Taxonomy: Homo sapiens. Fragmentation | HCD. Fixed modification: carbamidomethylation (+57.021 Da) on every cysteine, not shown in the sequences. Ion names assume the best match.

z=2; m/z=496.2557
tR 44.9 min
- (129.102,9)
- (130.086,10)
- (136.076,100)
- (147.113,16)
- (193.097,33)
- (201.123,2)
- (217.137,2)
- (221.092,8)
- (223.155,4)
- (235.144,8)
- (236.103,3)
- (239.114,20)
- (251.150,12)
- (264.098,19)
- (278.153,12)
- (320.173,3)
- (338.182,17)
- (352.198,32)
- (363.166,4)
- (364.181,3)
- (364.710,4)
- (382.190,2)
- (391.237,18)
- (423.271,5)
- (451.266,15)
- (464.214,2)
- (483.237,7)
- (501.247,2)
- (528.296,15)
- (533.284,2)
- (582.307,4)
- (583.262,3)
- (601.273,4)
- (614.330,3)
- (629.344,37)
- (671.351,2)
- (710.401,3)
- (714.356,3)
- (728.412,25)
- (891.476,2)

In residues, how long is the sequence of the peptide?
The peptide has 8 residues.

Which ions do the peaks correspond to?
y1 +K at 147.113; y2 +M at 278.153; y3 +L at 391.237; y4 +H at 528.296; y5 +T at 629.344; y6 +V at 728.412; y6 2+ at 364.710; y7 +Y at 891.476; b2 +[+43.0058]-GY at 264.098; b3 +V at 363.166; b4 +T at 464.214; b5 +H at 601.273; b6 +L at 714.356; y1-H2O at 129.102; y1-NH3 at 130.086; y6-H2O at 710.401; b5-H2O at 583.262; a2 at 236.103; int VT at 201.123; int HL-CO at 223.155; int TH at 239.114; int HL at 251.150; int VTH-H2O at 320.173; int VTH at 338.182; int THL at 352.198; int HLM at 382.190; int VTHL at 451.266; int THLM at 483.237; int YVTH at 501.247; immonium Y at 136.076

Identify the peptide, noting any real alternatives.
[+43.0058]-GYVTHLMK, 99%

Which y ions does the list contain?
y1, y2, y3, y4, y5, y6 and y7.

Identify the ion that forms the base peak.
The ion immonium Y accounts for m/z 136.076: the immonium ion of tyrosine.

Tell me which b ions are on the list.
b2, b3, b4, b5 and b6.